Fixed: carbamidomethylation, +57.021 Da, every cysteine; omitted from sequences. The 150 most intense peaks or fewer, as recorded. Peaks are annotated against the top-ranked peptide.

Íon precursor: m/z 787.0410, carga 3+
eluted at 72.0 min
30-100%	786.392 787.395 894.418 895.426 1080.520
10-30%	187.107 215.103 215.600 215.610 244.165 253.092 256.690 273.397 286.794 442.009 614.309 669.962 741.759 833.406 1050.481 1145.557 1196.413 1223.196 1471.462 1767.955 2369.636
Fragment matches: y7 (894.418), y7 M+1 (895.426), y9 (1080.520), b10 (1050.481), a2 (187.107), b2 (215.103), y5-H2O (614.309)
ID: VDSPSQHGLETQSVFDEDLQK
Probability: 60%
Close rivals: n/a

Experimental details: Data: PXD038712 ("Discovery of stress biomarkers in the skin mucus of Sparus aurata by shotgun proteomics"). Sample: Sparus aurata. Sample conditions: material: skin mucus; treatment: hypoxia. The digesting enzyme was trypsin. Spectra were acquired on Q Exactive.